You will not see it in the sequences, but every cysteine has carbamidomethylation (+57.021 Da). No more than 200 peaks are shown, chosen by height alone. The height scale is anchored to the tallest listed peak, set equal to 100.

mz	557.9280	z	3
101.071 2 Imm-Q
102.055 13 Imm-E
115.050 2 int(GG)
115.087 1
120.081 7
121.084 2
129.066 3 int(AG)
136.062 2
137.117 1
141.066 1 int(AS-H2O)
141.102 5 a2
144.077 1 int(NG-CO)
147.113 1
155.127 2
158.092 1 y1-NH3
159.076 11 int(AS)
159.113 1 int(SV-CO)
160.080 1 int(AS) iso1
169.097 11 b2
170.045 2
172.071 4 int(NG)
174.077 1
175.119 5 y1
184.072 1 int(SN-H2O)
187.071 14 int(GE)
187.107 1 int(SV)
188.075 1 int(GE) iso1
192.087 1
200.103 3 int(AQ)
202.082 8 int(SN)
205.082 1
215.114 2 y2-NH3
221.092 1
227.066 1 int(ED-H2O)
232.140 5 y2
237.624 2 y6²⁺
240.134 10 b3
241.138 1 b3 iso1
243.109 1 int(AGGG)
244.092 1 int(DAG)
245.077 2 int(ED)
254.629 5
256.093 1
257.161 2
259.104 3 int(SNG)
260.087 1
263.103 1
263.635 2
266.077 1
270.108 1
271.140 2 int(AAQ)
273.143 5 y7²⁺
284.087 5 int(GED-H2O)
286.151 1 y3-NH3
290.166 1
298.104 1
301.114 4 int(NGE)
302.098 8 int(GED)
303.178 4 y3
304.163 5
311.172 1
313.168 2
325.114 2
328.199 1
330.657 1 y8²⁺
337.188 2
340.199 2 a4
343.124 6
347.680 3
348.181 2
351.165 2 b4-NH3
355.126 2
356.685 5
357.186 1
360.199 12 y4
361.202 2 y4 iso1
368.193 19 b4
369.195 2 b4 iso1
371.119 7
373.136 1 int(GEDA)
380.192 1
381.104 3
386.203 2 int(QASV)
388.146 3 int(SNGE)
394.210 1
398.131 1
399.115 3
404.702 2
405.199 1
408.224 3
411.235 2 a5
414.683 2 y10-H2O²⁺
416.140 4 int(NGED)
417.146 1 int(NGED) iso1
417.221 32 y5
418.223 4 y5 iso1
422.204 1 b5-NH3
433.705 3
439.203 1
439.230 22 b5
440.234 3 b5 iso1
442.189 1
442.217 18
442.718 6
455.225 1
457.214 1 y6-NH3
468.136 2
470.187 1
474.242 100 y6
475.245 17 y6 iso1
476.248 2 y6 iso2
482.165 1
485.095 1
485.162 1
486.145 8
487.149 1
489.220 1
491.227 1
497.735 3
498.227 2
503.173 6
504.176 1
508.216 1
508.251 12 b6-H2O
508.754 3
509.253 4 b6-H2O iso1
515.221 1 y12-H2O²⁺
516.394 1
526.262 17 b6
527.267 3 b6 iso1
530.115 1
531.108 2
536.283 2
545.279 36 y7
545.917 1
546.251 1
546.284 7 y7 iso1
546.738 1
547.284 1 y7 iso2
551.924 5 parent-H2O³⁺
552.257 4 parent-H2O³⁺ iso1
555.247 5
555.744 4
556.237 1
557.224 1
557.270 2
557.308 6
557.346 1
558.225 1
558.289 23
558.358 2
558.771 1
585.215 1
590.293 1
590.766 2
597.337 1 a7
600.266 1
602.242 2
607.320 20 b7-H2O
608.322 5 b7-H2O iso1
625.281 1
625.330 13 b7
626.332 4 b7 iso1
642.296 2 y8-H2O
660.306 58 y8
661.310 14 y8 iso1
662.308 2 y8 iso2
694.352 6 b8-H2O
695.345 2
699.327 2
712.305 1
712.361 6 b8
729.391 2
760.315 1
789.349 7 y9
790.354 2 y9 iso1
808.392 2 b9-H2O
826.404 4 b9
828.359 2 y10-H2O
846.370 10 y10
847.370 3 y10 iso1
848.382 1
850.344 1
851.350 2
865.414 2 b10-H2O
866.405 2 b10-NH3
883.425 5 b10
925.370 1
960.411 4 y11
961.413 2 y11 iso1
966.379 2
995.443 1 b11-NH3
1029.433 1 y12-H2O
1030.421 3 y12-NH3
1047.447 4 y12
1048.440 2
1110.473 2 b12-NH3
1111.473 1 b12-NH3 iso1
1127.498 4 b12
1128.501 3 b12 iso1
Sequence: PAAQASVSNGEDAGGGAGR 99%
Modifications: none; Share of listed intensity explained: 75%; Bond coverage: 17 of 18; Protein: Ubiquitin domain-containing protein UBFD1 (UBFD1, O14562); Location: 65-83; Species: Homo sapiens; Order not fixed by the main ion series: P1-A2

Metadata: Organism(s): Homo sapiens. Sample conditions: material: cells; strain: 143B.TK- and its rho0 derivative (mixed); method: SILAC labelling, Q Exactive; silac mix: rho0 cells versus parental 143B.TK- cells. Fragmentation type: HCD.